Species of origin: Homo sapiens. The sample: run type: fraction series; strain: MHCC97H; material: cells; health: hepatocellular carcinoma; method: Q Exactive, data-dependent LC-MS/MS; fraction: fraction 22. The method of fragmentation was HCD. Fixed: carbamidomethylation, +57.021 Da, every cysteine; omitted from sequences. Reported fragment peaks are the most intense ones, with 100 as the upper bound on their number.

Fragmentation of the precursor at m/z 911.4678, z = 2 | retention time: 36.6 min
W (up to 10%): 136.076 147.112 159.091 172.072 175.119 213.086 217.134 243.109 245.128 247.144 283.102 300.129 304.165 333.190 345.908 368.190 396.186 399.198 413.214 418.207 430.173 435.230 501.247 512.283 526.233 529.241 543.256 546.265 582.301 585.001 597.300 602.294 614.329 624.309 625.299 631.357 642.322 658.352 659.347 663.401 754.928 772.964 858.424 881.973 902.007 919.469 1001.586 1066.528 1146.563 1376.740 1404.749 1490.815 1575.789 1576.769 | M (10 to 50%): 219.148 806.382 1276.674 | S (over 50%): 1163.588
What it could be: {"FVGNQLPFIGFTYYR": "confident"}
Calculated monoisotopic mass: 1820.9250 Da
Mass error: -2.2 ppm
Matched intensity: 77%
Bonds covered: 11 of 14
From protein: Rho-associated protein kinase 2 (ROCK2, O75116)
Location: 403-417
Observed mass: 1820.921 Da
Interpreted peaks:
175.119 → y1 +R
501.247 → y3 +YY
602.294 → y4 +T
806.382 → y6 +GF
919.469 → y7 +I
1066.528 → y8 +F
1163.588 → y9 +P
582.301 → y9++
1276.674 → y10 +L
1404.749 → y11 +Q
1575.789 → y13 +GN
247.144 → b2 +FV
304.165 → b3 +G
418.207 → b4 +N
546.265 → b5 +Q
659.347 → b6 +L
1146.563 → y9-NH3
529.241 → b5-NH3
642.322 → b6-NH3
219.148 → a2
631.357 → a6
172.072 → int. GN
217.134 → int. PF-CO
243.109 → int. NQ
245.128 → int. PF
300.129 → int. GNQ
399.198 → int. VGNQ
413.214 → int. GNQL
136.076 → imm(Y)